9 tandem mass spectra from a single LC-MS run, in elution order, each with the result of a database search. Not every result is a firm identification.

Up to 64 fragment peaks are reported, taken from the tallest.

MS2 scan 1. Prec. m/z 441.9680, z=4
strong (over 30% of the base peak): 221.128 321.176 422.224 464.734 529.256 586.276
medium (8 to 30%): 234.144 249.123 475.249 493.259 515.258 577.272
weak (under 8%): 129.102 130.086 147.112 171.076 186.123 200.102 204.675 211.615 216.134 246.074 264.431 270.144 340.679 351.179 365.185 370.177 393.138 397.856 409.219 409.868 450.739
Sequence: TFTK[+57.0215]GHAQENTATSSK
Probability: 35%
Lower-ranked matches: TFTKGH[+57.0215]AQENTATSSK (prob. 25%); [+57.0215]-TFTKGHAQENTATSSK (prob. 10%)
The doubt is over which residue is modified.
Assigned peaks for the leading candidate: y4 422.224; b10++ 586.276; b9++ 529.256; a2 221.128; y3 321.176; b8++ 464.734; y5 493.259; y2 234.144; y5-H2O 475.249; b2 249.123; y1 147.112; y1-H2O 129.102; b6++ 365.185; y2-H2O 216.134; y1-NH3 130.086; internal-AQ 200.102; y4++ 211.615

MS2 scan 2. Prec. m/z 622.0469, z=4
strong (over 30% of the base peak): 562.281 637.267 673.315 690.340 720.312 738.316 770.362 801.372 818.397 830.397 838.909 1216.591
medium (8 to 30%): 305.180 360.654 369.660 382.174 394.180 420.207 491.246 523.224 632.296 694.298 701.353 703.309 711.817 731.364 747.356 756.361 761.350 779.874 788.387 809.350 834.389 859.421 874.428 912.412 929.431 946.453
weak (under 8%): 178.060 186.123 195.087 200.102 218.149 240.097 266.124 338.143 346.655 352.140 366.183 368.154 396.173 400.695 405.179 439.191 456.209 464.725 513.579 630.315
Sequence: GHAQENTATSSK[+57.0215]GNVQQQAADSAK
Probability: 75%
Assigned peaks: y16++ 838.909; y8 818.397; y6 562.281; y8-NH3 801.372; y12 1216.591; y16-NH3++ 830.397; y7 690.340; b15++ 770.362; b7 738.316; y7-NH3 673.315; b6 637.267; y5 491.246; y15++ 788.387; y9 946.453; y9-NH3 929.431; b14-H2O++ 711.817; b8 809.350; b16++ 834.389; y15-NH3++ 779.874; b7-H2O++ 360.654; b5 523.224; b15-H2O++ 761.350; y4 420.207; b7++ 369.660; y17++ 874.428; b4 394.180; y3 305.180; y13++ 701.353; b2 195.087; b3 266.124; b8-H2O++ 396.173; y8-H2O++ 400.695; y9-H2O++ 464.725; b8++ 405.179; y2 218.149; internal-AQ 200.102

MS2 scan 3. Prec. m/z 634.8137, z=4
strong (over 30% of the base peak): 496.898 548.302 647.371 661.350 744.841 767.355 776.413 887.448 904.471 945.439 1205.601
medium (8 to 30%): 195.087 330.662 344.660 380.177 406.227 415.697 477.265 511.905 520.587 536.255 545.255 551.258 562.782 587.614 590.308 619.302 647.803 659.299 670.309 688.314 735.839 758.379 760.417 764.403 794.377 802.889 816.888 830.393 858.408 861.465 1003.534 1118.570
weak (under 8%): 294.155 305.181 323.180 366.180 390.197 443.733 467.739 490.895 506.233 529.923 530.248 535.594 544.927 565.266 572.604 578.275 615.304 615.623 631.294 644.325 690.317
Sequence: GHVQEHAATSAK[+114.0317]SDVQEVAATSAK
Probability: 90%
Mods: glutarylation on K12; Molecular formula: C105H170N32O41; Theoretical neutral mass: 2535.2201 Da; Protein's organism: Solanum tuberosum
Assigned peaks: y8 776.413; y9 904.471; y6 548.302; y12 1205.601; y9-NH3 887.448; y7 647.371; b14++ 767.355; b17++ 945.439; b15++ 816.888; y10 1003.534; y11 1118.570; b6++ 344.660; b7++ 380.177; y5 477.265; b6 688.314; b8++ 415.697; b8 830.393; y4 406.227; b5 551.258; b14+++ 511.905; b6-H2O 670.309; b16+++ 587.614; b11++ 545.255; b11-H2O++ 536.255; b2 195.087; b15+++ 544.927; y9-H2O++ 443.733; y3 305.181; b3 294.155

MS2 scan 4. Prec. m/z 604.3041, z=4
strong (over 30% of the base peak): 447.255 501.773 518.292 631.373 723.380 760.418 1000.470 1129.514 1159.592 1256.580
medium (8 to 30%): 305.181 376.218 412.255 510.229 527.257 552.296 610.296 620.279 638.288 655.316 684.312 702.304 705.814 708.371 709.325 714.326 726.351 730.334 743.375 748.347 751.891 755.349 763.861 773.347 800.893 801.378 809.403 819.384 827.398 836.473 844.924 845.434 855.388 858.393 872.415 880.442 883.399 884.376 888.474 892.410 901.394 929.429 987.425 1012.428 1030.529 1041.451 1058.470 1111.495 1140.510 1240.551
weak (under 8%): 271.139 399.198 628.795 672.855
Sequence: GNVQQQAADSAK[+57.0215]GDVQELAAASAK
Probability: 70%
Assigned peaks: y6 518.292; y8 760.418; y7 631.373; y12 1159.592; y5 447.255; y16++ 809.403; b14++ 714.326; b7-NH3 709.325; b6 655.316; b15++ 763.861; y18++ 880.442; y15++ 751.891; b7 726.351; y9 888.474; y15-NH3++ 743.375; b17++ 892.410; b15-NH3++ 755.349; b6-NH3 638.288; y4 376.218; y17++ 844.924; b5 527.257; b17-H2O++ 883.399; y16-NH3++ 800.893; b16-NH3++ 819.384; b5-NH3 510.229; y3 305.181; b14-NH3++ 705.814; y14++ 708.371; b3 271.139; y13++ 672.855; b4 399.198

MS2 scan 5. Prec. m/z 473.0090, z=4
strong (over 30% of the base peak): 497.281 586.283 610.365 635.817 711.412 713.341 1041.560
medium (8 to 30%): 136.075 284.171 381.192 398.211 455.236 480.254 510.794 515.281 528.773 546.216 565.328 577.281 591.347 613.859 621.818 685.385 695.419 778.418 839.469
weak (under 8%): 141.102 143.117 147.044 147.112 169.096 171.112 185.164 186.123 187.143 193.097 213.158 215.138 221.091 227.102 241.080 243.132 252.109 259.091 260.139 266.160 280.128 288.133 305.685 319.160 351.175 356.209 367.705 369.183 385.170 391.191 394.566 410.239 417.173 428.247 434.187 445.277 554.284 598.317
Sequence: YGLSEK[+57.0215]ITTGATIVNHK
Probability: 60%
Lower-ranked matches: YGLSE[+57.0215]KITTGATIVNHK (prob. 10%)
The doubt is over which residue is modified.
Assigned peaks for the leading candidate: y4 497.281; y6 711.412; y5 610.365; y10 1041.560; y8 839.469; y14++ 778.418; y3 398.211; y4-NH3 480.254; immonium Y 136.075; y2 284.171; internal-LSEK[+57.0215] 515.281; b10++ 554.284; internal-VNH 351.175; b2 221.091; y2-H2O 266.160; internal-EK[+57.0215]I-H2O 410.239; internal-EK[+57.0215]I 428.247; a2 193.097; y6++ 356.209; y5++ 305.685; y1 147.112

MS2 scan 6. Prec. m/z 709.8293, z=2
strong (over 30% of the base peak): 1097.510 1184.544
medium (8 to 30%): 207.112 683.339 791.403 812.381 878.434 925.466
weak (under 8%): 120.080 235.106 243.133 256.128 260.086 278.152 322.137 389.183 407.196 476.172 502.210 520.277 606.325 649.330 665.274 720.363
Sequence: SFSGDIEYLEMK
Probability: 99%
Mods: none; Molecular formula: C63H95N13O22S; Theoretical neutral mass: 1417.6435 Da
Assigned peaks: y10 1184.544; y9 1097.510; y6 812.381; a2 207.112; y7 925.466; y5 683.339; y4 520.277; b2 235.106; y2 278.152; y3 407.196; y3-H2O 389.183; internal-SGD 260.086; immonium F 120.080; b5-H2O 476.172; b3 322.137; internal-IE 243.133

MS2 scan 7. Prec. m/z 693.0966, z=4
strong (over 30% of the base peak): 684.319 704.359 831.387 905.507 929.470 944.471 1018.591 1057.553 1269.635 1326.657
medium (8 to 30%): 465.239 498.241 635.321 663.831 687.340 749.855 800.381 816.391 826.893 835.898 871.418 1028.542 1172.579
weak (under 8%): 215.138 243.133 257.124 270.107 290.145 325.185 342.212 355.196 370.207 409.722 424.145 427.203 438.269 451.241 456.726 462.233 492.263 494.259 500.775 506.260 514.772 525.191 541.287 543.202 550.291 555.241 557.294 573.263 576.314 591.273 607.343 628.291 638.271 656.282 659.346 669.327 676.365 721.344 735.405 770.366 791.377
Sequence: LEEK[+57.0215]FPQVAATGDGPDIIFWAHDR
Probability: 60%
Lower-ranked matches: LEE[+57.0215]KFPQVAATGDGPDIIFWAHDR (prob. 10%)
The doubt is over which residue is modified.
Assigned peaks for the leading candidate: y6 831.387; y7 944.471; b7 929.470; y11 1326.657; y10 1269.635; y5 684.319; b5 704.359; y8 1057.553; y14++ 800.381; y11++ 663.831; y13++ 749.855; y15++ 835.898; y9 1172.579; b8 1028.542; y4 498.241; b5-NH3 687.340; y16++ 871.418; b7++ 465.239; y15-H2O++ 826.893; y10++ 635.321; y12++ 721.344; y3 427.203; y14-H2O++ 791.377; internal-QVAA 370.207; b8++ 514.772; a5 676.365; b4 557.294; b9++ 550.291; internal-EK[+57.0215]F 462.233; b9-H2O++ 541.287; internal-EEK[+57.0215]F 591.273; b8-NH3++ 506.260; internal-PQV 325.185; b2 243.133; b7-NH3++ 456.726; a2 215.138; internal-DGP 270.107; y2 290.145

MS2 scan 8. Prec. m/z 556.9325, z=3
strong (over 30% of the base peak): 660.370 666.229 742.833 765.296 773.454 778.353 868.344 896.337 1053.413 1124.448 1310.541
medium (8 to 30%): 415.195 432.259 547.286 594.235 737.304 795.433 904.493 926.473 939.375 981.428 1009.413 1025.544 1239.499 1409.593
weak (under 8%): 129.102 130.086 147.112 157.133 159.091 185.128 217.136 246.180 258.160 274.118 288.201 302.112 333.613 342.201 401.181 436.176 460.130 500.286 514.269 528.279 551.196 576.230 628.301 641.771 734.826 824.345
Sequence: LANDDDVMLLDWVK and a sodium ion in place of a proton (+21.982 Da), position not fixed by the fragments
Probability: 90%
Assigned peaks: b6 666.229; b7 765.296; b8 896.337; y13++ 778.353; y6 773.454; y5 660.370; y12++ 742.833; a8 868.344; a9 981.428; y4 547.286; b9 1009.413; y7 904.493; a7 737.304; y3 432.259; internal-LDW 415.195; y10++ 628.301; immonium W 159.091; y2 246.180; internal-DW 302.112; a2 157.133; internal-LLD 342.201; internal-LLDW 528.279; y1 147.112; b2 185.128; internal-DW-CO 274.118; y1-NH3 130.086; internal-DWV 401.181; y1-H2O 129.102

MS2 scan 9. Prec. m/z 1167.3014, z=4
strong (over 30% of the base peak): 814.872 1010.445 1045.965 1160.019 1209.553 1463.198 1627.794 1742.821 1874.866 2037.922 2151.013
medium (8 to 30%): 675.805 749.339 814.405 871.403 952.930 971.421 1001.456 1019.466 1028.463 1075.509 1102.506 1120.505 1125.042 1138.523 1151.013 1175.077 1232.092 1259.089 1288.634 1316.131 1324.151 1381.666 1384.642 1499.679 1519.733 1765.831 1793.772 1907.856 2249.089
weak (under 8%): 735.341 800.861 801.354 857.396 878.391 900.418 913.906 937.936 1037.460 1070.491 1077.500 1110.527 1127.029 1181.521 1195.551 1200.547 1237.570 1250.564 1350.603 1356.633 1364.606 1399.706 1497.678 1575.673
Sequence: TYLNGDHVTHPDFMLYDALDVVLYMDPM[+15.9949]CLDAFPKLVCFK
Probability: 80%
Lower-ranked matches: TYLNGDHVTHPDFMLYDALDVVLYMDPMCLDAFP[+15.9949]KLVCFK (prob. 10%)
The doubt is over which residue is modified.
Protein's organism: Schistosoma japonicum
Assigned peaks for the leading candidate: y14 1627.794; b20++ 1160.019; y15 1742.821; y25++ 1463.198; y32-H2O++ 1874.866; b17++ 1010.445; b21++ 1209.553; b18++ 1045.965; b10 1138.523; y19 2249.089; y24++ 1381.666; y26++ 1519.733; b15++ 871.403; b22++ 1259.089; y21++ 1232.092; b13++ 749.339; b33-H2O++ 1907.856; y23++ 1324.151; y22++ 1288.634; y19++ 1125.042; y18++ 1075.509; b19++ 1102.506; b20-H2O++ 1151.013; y14++ 814.405; b16++ 952.930; b10-H2O 1120.505; b12++ 675.805; b9 1001.456; b19+++ 735.341; a10 1110.527; b7 801.354; b8 900.418; b22-NH3++ 1250.564; b18-NH3++ 1037.460; b21-H2O++ 1200.547; b13 1497.678; b12 1350.603

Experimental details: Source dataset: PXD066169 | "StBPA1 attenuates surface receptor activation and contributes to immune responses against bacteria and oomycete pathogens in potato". Species of origin: Solanum tuberosum. The study examines how the potato immune regulator StBPA1 controls pattern-recognition receptor signalling and resistance to bacterial wilt and late blight. This run is an in vitro kinase assay in which recombinant GST-StBPA was incubated with the MBP-StBAK1 kinase domain, and phosphorylation sites on StBPA were mapped by LC-MS/MS. Sample conditions: material: recombinant protein (GST-StBPA) in vitro kinase reaction; treatment: MBP-StBAK1 kinase domain. The proteins underwent trypsin digestion. The instrument was Q Exactive.